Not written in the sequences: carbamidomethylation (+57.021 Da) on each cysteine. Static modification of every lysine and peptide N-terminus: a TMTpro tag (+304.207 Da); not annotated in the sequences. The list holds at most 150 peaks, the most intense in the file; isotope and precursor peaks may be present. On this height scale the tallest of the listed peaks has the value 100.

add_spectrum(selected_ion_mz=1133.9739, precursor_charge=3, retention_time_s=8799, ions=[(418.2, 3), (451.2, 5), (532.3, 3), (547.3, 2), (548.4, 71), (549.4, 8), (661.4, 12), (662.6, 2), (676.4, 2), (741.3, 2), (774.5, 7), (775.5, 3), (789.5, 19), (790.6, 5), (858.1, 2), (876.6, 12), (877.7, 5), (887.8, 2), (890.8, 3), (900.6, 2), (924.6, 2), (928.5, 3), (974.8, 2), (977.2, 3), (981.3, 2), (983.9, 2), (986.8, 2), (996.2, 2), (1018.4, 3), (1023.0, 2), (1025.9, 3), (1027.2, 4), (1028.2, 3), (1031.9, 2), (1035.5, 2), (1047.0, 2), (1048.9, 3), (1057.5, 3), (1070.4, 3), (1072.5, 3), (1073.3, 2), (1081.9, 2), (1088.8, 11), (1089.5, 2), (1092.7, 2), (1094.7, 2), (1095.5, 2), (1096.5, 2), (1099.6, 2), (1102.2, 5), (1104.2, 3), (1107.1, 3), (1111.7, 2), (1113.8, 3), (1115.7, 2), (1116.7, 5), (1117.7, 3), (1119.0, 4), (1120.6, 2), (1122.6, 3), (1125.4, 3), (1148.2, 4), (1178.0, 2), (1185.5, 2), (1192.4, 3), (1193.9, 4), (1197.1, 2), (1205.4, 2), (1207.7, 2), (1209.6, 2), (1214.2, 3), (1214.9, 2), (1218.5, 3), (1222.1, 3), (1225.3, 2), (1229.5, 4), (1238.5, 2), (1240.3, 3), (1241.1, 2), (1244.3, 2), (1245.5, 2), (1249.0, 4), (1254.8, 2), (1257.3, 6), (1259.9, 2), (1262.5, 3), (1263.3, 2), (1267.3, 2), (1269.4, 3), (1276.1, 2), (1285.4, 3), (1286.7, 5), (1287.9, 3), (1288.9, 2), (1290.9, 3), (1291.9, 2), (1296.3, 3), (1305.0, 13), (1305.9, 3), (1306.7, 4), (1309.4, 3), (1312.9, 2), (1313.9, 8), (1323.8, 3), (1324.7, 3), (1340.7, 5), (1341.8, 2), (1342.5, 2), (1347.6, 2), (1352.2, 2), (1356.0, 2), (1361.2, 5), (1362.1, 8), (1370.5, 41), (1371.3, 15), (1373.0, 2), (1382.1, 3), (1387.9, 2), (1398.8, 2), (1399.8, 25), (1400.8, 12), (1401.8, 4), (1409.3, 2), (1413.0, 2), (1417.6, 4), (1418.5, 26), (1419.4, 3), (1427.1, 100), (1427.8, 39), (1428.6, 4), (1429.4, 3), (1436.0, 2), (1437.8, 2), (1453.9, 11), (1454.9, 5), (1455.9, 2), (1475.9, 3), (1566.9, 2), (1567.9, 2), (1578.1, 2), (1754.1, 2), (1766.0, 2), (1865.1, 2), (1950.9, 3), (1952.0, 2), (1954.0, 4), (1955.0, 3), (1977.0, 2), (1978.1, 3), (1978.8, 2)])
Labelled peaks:
- b25++, 1427.1
- y2, 548.4
- b24++, 1370.5
- b11, 1399.8
- b5, 789.5
- b23-H2O++, 1305.0
- y3, 661.4
- b11 isotope, 1400.8
- b6, 876.6
- y7, 1088.8
- y2 isotope, 549.4
- y4, 774.5
- b5 isotope, 790.6
- b10, 1286.7
- y1, 451.2
- b16, 1954.0
- b16 isotope, 1955.0
- b10 isotope, 1287.9
- b1, 418.2
- y4 isotope, 775.5
- b2, 532.3
- y6, 974.8
- y3 isotope, 662.6
- y5, 887.8
First choice: LNSGISPDPTLPQESISASLNSLLLPK
Posterior probability: 0.99
Calculated mass: 3398.9158 Da; Precursor mass error: -4.7 ppm; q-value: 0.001; From protein: Flap endonuclease GEN homolog 1 (GEN1, Q17RS7); Protein positions: 507-533; Neutral mass: 3398.900 Da; Residues the ladder does not order: S3-I5, P7-T10, P12-I16, S17-L20

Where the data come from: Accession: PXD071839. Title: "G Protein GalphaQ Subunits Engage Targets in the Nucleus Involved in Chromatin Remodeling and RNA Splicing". The sample analysed here came from Homo sapiens. Cleaved with trypsin. The instrument in this experiment was Orbitrap Fusion; ions were fragmented by CID. The fragment scans are low resolution (about ±0.5 m/z).